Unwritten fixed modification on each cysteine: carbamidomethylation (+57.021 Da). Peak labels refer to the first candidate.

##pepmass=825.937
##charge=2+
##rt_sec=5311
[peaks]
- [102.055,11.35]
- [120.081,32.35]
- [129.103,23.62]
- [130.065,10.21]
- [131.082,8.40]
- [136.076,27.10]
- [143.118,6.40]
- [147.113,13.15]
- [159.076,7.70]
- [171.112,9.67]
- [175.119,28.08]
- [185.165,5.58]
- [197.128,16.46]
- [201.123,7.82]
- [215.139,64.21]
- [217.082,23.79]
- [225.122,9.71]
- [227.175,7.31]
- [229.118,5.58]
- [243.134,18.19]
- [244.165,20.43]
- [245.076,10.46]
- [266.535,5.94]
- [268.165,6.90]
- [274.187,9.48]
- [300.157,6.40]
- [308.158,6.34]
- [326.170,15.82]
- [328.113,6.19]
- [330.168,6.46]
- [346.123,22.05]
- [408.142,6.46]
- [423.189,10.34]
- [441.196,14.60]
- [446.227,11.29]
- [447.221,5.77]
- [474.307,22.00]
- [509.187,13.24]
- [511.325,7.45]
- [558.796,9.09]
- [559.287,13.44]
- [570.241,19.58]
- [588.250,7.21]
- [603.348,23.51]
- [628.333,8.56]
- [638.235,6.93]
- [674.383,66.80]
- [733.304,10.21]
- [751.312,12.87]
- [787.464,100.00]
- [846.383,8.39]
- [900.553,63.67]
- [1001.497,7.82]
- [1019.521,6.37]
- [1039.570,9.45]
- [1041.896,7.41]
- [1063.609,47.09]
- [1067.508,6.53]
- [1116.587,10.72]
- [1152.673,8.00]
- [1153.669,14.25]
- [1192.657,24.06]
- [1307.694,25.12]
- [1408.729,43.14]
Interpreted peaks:
| m/z | ion |
|---|---|
| 175.119 | y1 |
| 274.187 | y2 |
| 474.307 | y4 |
| 603.348 | y5 |
| 674.383 | y6 |
| 787.464 | y7 |
| 900.553 | y8 |
| 1063.609 | y9 |
| 1192.657 | y10 |
| 1307.694 | y11 |
| 1408.729 | y12 |
| 243.134 | b2 |
| 588.250 | b5 |
| 751.312 | b6 |
| 225.122 | b2-H2O |
| 326.170 | b3-H2O |
| 441.196 | b4-H2O |
| 570.241 | b5-H2O |
| 733.304 | b6-H2O |
| 846.383 | b7-H2O |
| 102.055 | a1 |
| 215.139 | a2 |
| 201.123 | int. SL |
| 217.082 | int. TD |
| 227.175 | int. IL |
| 245.076 | int. DE |
| 328.113 | int. TDE-H2O |
| 330.168 | int. ITD |
| 346.123 | int. TDE |
| 408.142 | int. DEY |
| 509.187 | int. TDEY |
| 136.076 | imm. Y |
Candidate sequences:
#1 EITDEYILAESLVR: 99%
Calculated monoisotopic mass: 1649.8512 Da; Intensity explained: 70%

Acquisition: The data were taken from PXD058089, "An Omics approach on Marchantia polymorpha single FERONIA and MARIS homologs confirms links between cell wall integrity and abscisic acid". The origin of the sample is Marchantia polymorpha. Conditions of this sample: run type: fraction series; material: thallus with rhizoids; pooled conditions: Tak-1, Tak-2, Mpfer-1, Mpmri-1; extract: strong cation exchange fractionation; fraction: SCX fraction 6. Cleaved with trypsin. MS/MS on Q Exactive Plus, fragmentation by HCD.